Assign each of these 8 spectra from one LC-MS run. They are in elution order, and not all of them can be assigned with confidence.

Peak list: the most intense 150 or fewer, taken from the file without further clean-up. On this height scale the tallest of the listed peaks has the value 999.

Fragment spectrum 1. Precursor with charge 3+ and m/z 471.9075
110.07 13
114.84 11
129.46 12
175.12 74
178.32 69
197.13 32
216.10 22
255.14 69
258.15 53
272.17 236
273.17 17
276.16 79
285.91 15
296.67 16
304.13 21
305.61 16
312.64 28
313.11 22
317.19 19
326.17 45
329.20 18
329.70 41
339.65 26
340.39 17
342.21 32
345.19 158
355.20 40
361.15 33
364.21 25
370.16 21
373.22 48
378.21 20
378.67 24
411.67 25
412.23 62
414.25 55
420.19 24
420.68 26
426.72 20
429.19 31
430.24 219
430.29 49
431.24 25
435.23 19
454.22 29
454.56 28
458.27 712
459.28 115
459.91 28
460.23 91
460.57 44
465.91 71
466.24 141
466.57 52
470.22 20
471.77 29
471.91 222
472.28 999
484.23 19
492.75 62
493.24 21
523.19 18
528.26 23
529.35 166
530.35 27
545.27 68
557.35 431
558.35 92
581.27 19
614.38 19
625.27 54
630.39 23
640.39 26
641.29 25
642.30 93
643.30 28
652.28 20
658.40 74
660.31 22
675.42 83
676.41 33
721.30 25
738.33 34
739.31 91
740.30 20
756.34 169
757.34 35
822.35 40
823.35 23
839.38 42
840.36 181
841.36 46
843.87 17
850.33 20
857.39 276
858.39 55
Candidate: RSTLVTNN(-17.03)DGTPR
Estimated probability: 0.70
Alternative assignments: RSTLVTN(-17.03)NDGTPR, probability 0.05
Precursor neutral mass: 1412.701 Da
Peak annotations, taking the likeliest candidate: 458.27 is b4 | 557.35 is b5 | 857.39 is y8 | 272.17 is y2 | 471.91 is prec 3+ | 430.24 is y4 | 840.36 is y8-NH3 | 756.34 is y7 | 529.35 is a5 | 345.19 is b3 | 466.24 is prec-NH3 3+ | 459.28 is b4 iso1 | 642.30 is y6 | 558.35 is b5 iso1 | 739.31 is y7-NH3 | 658.40 is b6 | 175.12 is y1 | 465.91 is prec-H2O 3+ | 255.14 is y2-NH3 | 545.27 is y5 | 412.23 is y4-H2O | 492.75 is b9 2+ | 858.39 is y8 iso1 | 625.27 is y6-NH3 | 466.57 is prec-NH3 3+ iso1 | 373.22 is y3 | 841.36 is y8-NH3 iso1 | 839.38 is y8-H2O | 329.70 is b6 2+ | 355.20 is y3-H2O | 757.34 is y7 iso1 | 738.33 is y7-H2O | 429.19 is y8 2+ | 643.30 is y6 iso1 | 312.64 is y6-H2O 2+ | 530.35 is a5 iso1 | 420.68 is y8-NH3 2+ | 640.39 is b6-H2O | 420.19 is y8-H2O 2+ | 378.67 is y7 2+ | 630.39 is a6 | 216.10 is TN internal | 493.24 is b9 2+ iso1 | 370.16 is y7-NH3 2+ | 470.22 is y9-NH3 2+ | 426.72 is b8-NH3 2+ | 378.21 is b7-NH3 2+ | 317.19 is a3 | 484.23 is b9-NH3 2+ | 435.23 is b8 2+ | 273.17 is y2 iso1

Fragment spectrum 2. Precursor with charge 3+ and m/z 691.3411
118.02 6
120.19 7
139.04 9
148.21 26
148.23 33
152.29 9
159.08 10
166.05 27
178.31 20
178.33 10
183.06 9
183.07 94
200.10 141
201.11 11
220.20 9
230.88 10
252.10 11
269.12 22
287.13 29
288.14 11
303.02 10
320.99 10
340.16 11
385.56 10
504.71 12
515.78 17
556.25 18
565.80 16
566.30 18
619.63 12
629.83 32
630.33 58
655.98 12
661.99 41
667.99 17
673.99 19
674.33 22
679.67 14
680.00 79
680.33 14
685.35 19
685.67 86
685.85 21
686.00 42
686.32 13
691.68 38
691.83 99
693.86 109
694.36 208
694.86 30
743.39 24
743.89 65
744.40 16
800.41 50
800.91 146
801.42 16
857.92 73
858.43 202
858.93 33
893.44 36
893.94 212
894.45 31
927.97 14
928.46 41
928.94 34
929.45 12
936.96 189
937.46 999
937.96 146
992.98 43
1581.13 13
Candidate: AQSADNVQQTTSSAARPSPR
Estimated probability: 0.90
Theoretical neutral mass: 2071.0043 Da; Precursor neutral mass: 2071.001 Da
Peak annotations: 936.96 is y18 2+ | 200.10 is b2 | 693.86 is y13 2+ | 183.07 is b2-NH3 | 685.67 is prec-NH3 3+ | 857.92 is y16 2+ | 800.41 is y15 2+ | 928.46 is y18-NH3 2+ | 893.44 is y17 2+ | 629.83 is y12 2+ | 287.13 is b3 | 743.39 is y14 2+ | 269.12 is b3-H2O | 565.80 is y11 2+ | 288.14 is b3 iso1 | 340.16 is b4-H2O | 201.11 is b2 iso1

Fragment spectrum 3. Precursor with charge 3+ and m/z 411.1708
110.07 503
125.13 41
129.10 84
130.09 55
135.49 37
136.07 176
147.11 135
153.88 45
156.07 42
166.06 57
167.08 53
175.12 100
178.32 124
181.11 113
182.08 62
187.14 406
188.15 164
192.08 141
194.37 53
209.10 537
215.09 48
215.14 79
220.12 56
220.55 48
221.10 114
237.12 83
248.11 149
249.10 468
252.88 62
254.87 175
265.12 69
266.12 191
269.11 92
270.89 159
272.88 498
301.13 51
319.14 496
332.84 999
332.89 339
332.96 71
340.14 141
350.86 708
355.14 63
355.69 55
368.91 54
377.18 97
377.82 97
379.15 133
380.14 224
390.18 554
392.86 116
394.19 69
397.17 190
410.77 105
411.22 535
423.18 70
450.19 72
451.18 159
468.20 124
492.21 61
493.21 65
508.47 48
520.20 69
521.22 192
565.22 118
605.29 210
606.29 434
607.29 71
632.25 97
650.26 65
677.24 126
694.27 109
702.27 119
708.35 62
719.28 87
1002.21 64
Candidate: QHMANEMAHY
Estimated probability: 0.99
Theoretical neutral mass: 1230.4910 Da; Precursor neutral mass: 1230.491 Da
Peak annotations: 390.18 is y3 | 110.07 is Imm-H | 319.14 is y2 | 249.10 is b2-NH3 | 380.14 is b3-NH3 | 521.22 is y4 | 266.12 is b2 | 397.17 is b3 | 136.07 is Imm-Y | 451.18 is b4-NH3 | 248.11 is b2-H2O | 340.14 is HMA internal | 379.15 is b3-H2O | 468.20 is b4 | 565.22 is b5-NH3 | 694.27 is b6-NH3 | 632.25 is y5-H2O | 450.19 is b4-H2O | 650.26 is y5 | 182.08 is y1 | 301.13 is y2-H2O

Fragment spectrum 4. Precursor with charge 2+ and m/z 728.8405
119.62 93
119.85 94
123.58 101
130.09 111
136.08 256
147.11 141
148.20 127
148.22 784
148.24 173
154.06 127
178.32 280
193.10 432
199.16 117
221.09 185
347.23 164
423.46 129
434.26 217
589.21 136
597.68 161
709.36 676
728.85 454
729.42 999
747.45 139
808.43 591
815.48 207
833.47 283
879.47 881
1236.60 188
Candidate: GYDNQAVM(+15.99)QSSIK
Estimated probability: 0.99
Theoretical neutral mass: 1455.6664 Da; Precursor neutral mass: 1455.666 Da
Peak annotations: 879.47 is y8 | 709.36 is y6 | 808.43 is y7 | 193.10 is a2 | 136.08 is Imm-Y | 434.26 is y4 | 1236.60 is y11 | 221.09 is b2 | 347.23 is y3 | 147.11 is y1 | 130.09 is y1-NH3

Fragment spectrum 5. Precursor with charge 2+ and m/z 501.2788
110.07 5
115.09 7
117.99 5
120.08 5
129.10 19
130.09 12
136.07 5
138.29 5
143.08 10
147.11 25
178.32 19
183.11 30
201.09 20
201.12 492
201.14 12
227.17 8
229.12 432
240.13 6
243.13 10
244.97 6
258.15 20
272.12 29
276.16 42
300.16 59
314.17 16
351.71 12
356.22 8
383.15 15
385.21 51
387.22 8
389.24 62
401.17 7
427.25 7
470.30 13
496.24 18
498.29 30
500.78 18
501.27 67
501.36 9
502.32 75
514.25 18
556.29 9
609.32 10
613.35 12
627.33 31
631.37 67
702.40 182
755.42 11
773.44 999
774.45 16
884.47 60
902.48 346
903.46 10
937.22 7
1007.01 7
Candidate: VEAAELLEK
Estimated probability: 0.99
Theoretical neutral mass: 1000.5441 Da; Precursor neutral mass: 1000.543 Da
Peak annotations: 773.44 is y7 | 201.12 is a2 | 229.12 is b2 | 902.48 is y8 | 702.40 is y6 | 631.37 is y5 | 389.24 is y3 | 884.47 is y8-H2O | 300.16 is b3 | 385.21 is AAEL internal | 276.16 is y2 | 272.12 is EAA internal | 147.11 is y1 | 201.09 is EA internal | 258.15 is y2-H2O | 129.10 is y1-H2O | 774.45 is y7 iso1 | 314.17 is AEL internal | 130.09 is y1-NH3 | 351.71 is y6 2+ | 755.42 is y7-H2O | 243.13 is EL internal | 143.08 is AA internal | 356.22 is ELL internal | 227.17 is LL internal | 387.22 is y7 2+ | 427.25 is AELL internal | 115.09 is AA-CO internal | 401.17 is EAAE internal

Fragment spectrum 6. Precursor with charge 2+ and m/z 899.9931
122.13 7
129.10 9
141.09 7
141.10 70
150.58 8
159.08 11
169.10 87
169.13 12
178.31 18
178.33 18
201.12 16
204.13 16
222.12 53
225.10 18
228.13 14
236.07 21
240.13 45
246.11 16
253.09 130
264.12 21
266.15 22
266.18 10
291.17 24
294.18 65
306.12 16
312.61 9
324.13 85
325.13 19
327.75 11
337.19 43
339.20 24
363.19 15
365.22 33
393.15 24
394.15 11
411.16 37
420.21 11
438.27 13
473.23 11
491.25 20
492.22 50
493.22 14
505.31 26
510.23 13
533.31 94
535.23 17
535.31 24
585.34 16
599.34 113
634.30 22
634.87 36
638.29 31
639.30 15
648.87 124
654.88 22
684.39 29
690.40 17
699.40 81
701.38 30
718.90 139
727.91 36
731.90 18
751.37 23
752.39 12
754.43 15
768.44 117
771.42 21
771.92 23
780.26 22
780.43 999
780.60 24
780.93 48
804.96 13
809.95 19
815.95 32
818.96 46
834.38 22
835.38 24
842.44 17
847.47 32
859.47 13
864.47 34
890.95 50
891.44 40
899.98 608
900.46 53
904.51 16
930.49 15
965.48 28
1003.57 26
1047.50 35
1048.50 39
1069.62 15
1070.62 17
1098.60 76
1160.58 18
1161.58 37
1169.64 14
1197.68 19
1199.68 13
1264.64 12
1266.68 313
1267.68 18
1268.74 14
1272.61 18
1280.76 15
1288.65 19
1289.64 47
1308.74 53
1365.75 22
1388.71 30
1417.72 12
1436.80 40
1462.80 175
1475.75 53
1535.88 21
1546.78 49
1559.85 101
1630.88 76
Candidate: APAPPVPSRPQPIQVTGS
Estimated probability: 0.99
Theoretical neutral mass: 1797.9737 Da; Precursor neutral mass: 1797.972 Da
Peak annotations: 780.43 is y15 2+ | 1266.68 is y12 | 1462.80 is y14 | 718.90 is b14 2+ | 768.44 is b15 2+ | 1559.85 is y15 | 533.31 is b6 | 169.10 is b2 | 1630.88 is y16 | 1098.60 is b11 | 141.10 is a2 | 294.18 is PPV internal | 1308.74 is b13 | 222.12 is b3-H2O | 780.93 is y15 2+ iso1 | 818.96 is b16 2+ | 240.13 is b3 | 337.19 is b4 | 1436.80 is b14 | 864.47 is y17 2+ | 365.22 is APPV internal | 847.47 is b17 2+ | 815.95 is y16 2+ | 701.38 is y7 | 505.31 is a6 | 339.20 is QPI internal | 771.92 is y15-NH3 2+ | 266.15 is PAP internal | 1365.75 is y13 | 654.88 is b13 2+ | 264.12 is y3 | 1535.88 is b15 | 771.42 is y15-H2O 2+ | 491.25 is y5 | 731.90 is y14 2+ | 1267.68 is y12 iso1 | 246.11 is y3-H2O | 201.12 is VT internal | 363.19 is y4 | 228.13 is QV internal | 1169.64 is y11 | 438.27 is PIQV internal | 473.23 is y5-H2O | 159.08 is TG internal

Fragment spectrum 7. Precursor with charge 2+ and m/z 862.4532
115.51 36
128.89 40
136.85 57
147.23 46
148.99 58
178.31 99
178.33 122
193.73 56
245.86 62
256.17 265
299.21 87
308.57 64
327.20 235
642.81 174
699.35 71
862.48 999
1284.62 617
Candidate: AALALPDQHFLEEAAK
Estimated probability: 0.60
Precursor neutral mass: 1722.892 Da
Peak annotations: 1284.62 is y11 | 256.17 is b3 | 327.20 is b4 | 642.81 is y11 2+ | 299.21 is a4 | 699.35 is y12 2+

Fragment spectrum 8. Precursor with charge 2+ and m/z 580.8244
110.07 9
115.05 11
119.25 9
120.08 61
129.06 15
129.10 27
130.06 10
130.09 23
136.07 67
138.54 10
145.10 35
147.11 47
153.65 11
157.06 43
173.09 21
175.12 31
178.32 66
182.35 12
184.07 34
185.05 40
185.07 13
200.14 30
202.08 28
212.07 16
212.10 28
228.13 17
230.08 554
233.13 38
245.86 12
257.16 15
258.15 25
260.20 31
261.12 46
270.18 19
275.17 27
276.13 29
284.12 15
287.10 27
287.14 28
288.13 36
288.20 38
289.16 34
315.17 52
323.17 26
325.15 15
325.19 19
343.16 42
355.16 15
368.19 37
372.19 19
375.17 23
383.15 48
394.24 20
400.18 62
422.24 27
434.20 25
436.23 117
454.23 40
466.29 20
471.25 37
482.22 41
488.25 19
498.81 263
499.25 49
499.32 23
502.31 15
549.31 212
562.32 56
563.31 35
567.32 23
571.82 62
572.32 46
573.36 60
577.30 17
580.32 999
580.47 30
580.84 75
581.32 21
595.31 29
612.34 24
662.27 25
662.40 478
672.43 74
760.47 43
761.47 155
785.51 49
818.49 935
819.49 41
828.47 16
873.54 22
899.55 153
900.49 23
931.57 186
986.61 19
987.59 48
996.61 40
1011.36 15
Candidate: NN(+0.98)IGVLLFNR
Estimated probability: 0.90
Alternative assignments: N(+0.98)NIGVLLFNR, probability 0.10
Theoretical neutral mass: 1159.6350 Da; Precursor neutral mass: 1159.634 Da
Peak annotations, taking the likeliest candidate: 818.49 is y7 | 230.08 is b2 | 662.40 is y5 | 549.31 is y4 | 931.57 is y8 | 761.47 is y6 | 436.23 is y3 | 400.18 is b4 | 571.82 is prec-H2O 2+ | 120.08 is Imm-F | 315.17 is a3 | 499.25 is b5 | 383.15 is b4-NH3 | 343.16 is b3 | 819.49 is y7 iso1 | 482.22 is b5-NH3 | 471.25 is a5 | 289.16 is y2 | 175.12 is y1 | 595.31 is b6-NH3 | 202.08 is a2 | 612.34 is b6 | 466.29 is y8 2+ | 270.18 is IGV internal | 372.19 is a4 | 212.07 is b2-H2O | 325.15 is b3-H2O

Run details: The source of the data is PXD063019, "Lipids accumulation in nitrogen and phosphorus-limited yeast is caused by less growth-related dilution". Species listed for the study: Yarrowia lipolytica and Rhodotorula toruloides. Recorded for this sample: strain: IFO0880; material: cells; method: label-free data-dependent acquisition, Orbitrap Fusion Lumos. Protein digestion was performed with trypsin. How were the ions fragmented? By HCD.